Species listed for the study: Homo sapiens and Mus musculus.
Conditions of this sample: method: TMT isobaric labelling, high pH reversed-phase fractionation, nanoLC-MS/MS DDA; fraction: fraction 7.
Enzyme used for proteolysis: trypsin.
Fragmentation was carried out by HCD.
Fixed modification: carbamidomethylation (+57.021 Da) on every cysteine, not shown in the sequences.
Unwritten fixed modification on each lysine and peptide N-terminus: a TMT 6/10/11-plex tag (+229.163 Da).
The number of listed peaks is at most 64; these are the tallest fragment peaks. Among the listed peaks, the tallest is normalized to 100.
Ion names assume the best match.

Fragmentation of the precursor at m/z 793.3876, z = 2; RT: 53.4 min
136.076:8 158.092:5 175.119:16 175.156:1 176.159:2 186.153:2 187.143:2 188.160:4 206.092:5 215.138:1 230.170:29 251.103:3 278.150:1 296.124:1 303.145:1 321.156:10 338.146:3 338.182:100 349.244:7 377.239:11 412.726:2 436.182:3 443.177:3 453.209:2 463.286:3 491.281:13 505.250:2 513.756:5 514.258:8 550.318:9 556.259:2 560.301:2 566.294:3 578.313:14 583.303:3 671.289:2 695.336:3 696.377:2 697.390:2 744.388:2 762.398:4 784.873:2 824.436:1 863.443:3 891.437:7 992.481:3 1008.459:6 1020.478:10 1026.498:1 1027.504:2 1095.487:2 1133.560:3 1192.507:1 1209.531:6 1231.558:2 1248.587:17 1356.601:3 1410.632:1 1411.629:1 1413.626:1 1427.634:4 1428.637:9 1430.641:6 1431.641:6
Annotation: y1 +R = 175.119; y2 +Y = 338.182; y3 +D = 453.209; y4 +L = 566.294; y5 +E = 695.336; y8 +PSE = 1008.459; y9 +S = 1095.487; y10 +N = 1209.531; b1 +F = 377.239; b2 +N = 491.281; b3 +S = 578.313; b5 +PS = 762.398; b6 +E = 891.437; b7 +E = 1020.478; b8 +L = 1133.560; b9 +D = 1248.587; y1-NH3 = 158.092; y2-NH3 = 321.156; y3-NH3 = 436.182; y10-NH3 = 1192.507; b3-H2O = 560.301; b5-H2O = 744.388; b9-NH3 = 1231.558; a1 = 349.244; a2 = 463.286; a3 = 550.318; a6 = 863.443; a7 = 992.481; parent-NH3^2 = 784.873; internal-PSEE = 443.177; internal-PSEEL = 556.259; internal-PSEELD = 671.289; Imm-Y = 136.076; intact tag = 230.170
Peptide call: FNSPSEELDYR - 0.99
PTMs: only the fixed ones; Chemical formula: C67[13C]4H105N16[15N]O24; Monoisotopic mass: 1584.7623 Da; Precursor error: -1.0 ppm; Explained intensity: 78%; Bonds covered: 9 of 10; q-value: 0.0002; Source protein: Transforming acidic coiled-coil-containing protein 2 (Tacc2, Q9JJG0); Position in protein: 712-722; Taxon: Mus musculus; Precursor neutral mass: 1584.761 Da; Residues the ladder does not order: P4-S5